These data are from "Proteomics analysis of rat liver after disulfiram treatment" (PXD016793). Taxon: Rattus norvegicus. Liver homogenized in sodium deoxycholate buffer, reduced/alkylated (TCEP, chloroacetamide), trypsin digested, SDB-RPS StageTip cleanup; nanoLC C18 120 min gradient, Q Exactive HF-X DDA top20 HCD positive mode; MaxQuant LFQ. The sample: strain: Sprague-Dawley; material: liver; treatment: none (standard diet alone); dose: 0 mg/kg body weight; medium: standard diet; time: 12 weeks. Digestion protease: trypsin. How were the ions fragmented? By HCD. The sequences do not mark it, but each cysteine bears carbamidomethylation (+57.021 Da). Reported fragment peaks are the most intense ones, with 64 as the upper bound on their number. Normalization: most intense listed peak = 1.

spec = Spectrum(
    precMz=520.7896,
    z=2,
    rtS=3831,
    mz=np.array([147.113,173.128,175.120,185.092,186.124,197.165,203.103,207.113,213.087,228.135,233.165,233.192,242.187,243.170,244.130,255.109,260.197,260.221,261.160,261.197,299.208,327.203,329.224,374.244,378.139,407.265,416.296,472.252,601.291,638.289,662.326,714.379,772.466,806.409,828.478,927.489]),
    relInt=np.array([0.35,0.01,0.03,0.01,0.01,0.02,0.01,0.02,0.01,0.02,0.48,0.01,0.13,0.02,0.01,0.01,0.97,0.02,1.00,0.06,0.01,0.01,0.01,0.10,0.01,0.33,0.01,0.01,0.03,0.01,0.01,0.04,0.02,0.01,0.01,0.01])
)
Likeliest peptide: LGGVIEEAPR
How sure: high
Runners-up: none
Chemical formula: C45H77N13O15 | Explained intensity: 4% | Bond coverage: 6 of 9 | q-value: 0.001 | Precursor neutral mass: 1039.565 Da
Peak identities: [(714.379, "y6"), (175.120, "y1"), (601.291, "y5"), (228.135, "b3"), (472.252, "y4"), (299.208, "a4"), (927.489, "y9"), (327.203, "b4")]